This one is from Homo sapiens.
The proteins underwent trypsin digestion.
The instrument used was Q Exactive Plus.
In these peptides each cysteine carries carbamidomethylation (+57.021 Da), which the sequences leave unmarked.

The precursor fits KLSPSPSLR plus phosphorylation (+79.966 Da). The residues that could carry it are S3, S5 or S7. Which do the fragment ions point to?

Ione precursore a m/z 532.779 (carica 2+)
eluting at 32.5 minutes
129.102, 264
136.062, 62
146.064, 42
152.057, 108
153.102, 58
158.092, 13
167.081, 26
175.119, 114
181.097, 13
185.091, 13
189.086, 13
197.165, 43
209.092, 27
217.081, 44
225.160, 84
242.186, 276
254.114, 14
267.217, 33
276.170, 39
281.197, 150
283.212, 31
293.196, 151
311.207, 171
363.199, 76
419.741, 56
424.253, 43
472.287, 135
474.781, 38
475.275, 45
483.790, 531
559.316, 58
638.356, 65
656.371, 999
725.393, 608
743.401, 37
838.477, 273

The modification is placed on S3, which gives KLS[Phospho]PSPSLR. Looking at y(5) at 559.316 and y(6) at 656.371, the match is with S3, not with S5. Judged by y(4) at 472.287, y(5) at 559.316 and y(6) at 656.371, the fit is to S3 and not to S7.

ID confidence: very high
Peak labels:
656.37 → y(6)
725.39 → y(7)-H3PO4
483.79 → prec-H3PO4 2+
242.19 → b(2)
838.48 → y(8)-H3PO4
311.21 → b(3)-H3PO4
472.29 → y(4)
175.12 → y(1)
225.16 → b(2)-NH3
363.20 → y(7)-H3PO4 2+
638.36 → y(6)-H2O
559.32 → y(5)
419.74 → y(8)-H3PO4 2+
167.08 → PS-H2O internal
185.09 → PS internal
158.09 → y(1)-NH3